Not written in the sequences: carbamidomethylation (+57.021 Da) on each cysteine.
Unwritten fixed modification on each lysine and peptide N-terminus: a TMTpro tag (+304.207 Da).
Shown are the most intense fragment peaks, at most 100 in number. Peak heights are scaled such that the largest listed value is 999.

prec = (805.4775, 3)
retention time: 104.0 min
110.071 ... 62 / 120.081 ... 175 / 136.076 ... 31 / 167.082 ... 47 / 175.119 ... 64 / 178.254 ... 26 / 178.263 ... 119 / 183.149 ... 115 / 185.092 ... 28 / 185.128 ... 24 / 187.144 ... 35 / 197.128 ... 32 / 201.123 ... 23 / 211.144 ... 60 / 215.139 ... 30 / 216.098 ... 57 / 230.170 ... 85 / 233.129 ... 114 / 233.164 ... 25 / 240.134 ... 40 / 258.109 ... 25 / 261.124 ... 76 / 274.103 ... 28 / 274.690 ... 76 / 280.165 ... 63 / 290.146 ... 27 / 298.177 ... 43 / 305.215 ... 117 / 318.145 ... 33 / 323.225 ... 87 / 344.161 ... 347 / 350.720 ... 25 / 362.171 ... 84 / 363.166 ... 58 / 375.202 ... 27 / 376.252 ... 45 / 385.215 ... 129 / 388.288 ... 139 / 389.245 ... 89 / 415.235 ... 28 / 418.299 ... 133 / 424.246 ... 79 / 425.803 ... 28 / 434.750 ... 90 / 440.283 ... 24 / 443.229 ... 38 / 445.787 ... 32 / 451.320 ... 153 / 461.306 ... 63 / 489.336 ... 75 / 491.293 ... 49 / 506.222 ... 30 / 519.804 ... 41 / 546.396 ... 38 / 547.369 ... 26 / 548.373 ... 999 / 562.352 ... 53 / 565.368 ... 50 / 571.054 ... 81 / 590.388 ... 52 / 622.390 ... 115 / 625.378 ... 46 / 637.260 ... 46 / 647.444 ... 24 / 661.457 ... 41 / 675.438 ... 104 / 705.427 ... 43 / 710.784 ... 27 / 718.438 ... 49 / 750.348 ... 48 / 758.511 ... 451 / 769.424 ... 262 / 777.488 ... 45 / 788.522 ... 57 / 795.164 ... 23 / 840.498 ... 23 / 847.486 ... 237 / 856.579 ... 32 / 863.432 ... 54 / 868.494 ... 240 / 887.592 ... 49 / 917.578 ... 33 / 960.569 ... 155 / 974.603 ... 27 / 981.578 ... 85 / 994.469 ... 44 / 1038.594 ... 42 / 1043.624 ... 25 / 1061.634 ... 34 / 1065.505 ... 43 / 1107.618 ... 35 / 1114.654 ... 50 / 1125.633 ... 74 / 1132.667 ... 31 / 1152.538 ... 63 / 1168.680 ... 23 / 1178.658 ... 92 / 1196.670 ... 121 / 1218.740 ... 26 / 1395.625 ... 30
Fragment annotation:
m/z 120.081: imm F
m/z 136.076: imm Y
m/z 183.149: internal PL-CO
m/z 197.128: internal VP
m/z 201.123: internal TV
m/z 211.144: internal PL
m/z 216.098: internal GSA
m/z 233.129: internal PY-CO
m/z 261.124: internal PY
m/z 274.690: y2++
m/z 280.165: internal TVP-H2O
m/z 298.177: internal TVP
m/z 305.215: tag ion
m/z 344.161: internal PYT-H2O
m/z 362.171: internal PYT
m/z 418.299: b1+
m/z 451.320: y1+
m/z 548.373: y2+
m/z 565.368: b2+
m/z 622.390: b3+
m/z 661.457: y3+
m/z 705.427: b4-CH4SO+
m/z 758.511: y4+
m/z 769.424: b4+
m/z 840.498: a5+
m/z 868.494: b5+
m/z 917.578: b6-CH4SO+
m/z 974.603: b7-CH4SO+
m/z 981.578: b6+
m/z 1038.594: b7+
m/z 1061.634: b8-CH4SO+
m/z 1107.618: b8-H2O+
m/z 1125.633: b8+
m/z 1132.667: b9-CH4SO+
m/z 1168.680: a9+
m/z 1178.658: b9-H2O+
m/z 1196.670: b9+
m/z 1218.740: y8+
Top candidate: LFGM[Oxidation]VLGSAPYTVPLPK 90%
Modifications: oxidation on M4; Chemical formula: C102[13C]14H186N20[15N]4O28S; Calculated monoisotopic mass: 2413.3940 Da; Precursor mass error: +6.9 ppm; Matched intensity: 57%; Backbone bonds with an ion: 13 of 16; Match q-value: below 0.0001; Taxon: Mus musculus; Neutral mass: 2413.411 Da

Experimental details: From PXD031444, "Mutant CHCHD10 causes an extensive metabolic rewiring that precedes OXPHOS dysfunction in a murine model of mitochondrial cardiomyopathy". Species sampled: Mus musculus. Recorded for this sample: material: heart. Protease: trypsin. Which instrument and fragmentation? Orbitrap Fusion Lumos and HCD.